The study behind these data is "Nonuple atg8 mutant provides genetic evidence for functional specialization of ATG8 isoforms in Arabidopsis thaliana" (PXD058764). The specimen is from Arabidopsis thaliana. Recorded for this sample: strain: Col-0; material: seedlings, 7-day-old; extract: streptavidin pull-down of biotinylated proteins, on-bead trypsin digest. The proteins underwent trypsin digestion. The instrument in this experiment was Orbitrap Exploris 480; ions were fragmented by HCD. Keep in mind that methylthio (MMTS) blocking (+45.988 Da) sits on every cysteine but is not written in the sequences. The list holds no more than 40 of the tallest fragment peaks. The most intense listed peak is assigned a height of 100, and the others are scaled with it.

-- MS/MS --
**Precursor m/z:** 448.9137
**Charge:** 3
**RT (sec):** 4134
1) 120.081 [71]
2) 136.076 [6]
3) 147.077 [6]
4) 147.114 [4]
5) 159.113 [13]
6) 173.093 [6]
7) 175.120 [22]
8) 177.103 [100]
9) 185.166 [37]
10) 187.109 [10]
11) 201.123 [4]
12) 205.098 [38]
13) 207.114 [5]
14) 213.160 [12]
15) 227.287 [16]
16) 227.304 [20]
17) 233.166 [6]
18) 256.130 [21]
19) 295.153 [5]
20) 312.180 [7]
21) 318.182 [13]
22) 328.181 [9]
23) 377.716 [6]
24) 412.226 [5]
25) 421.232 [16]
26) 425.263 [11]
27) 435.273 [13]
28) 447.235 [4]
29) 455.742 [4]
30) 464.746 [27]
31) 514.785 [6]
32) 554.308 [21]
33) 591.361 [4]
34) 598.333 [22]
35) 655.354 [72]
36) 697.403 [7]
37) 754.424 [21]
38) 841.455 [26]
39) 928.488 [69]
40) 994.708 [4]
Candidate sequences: {"GFLVSSVTELHR": "very high"}
Formula: C60H97N17O18
Calculated mass: 1343.7197 Da
Mass error: -0.4 ppm
Backbone bonds with an ion: 10 of 11
Neutral mass: 1343.719 Da
Order taken from the database: G1-F2
Explained peaks: 175.120 (y1) | 312.180 (y2) | 425.263 (y3) | 554.308 (y4) | 655.354 (y5) | 328.181 (y5++) | 754.424 (y6) | 377.716 (y6++) | 841.455 (y7) | 421.232 (y7++) | 928.488 (y8) | 464.746 (y8++) | 205.098 (b2) | 318.182 (b3) | 295.153 (y2-NH3) | 412.226 (y7-H2O++) | 455.742 (y8-H2O++) | 177.103 (a2) | 159.113 (int(VS-CO)) | 185.166 (int(LV-CO)) | 187.109 (int(VS)) | 201.123 (int(VT)) | 213.160 (int(LV)) | 120.081 (immonium F)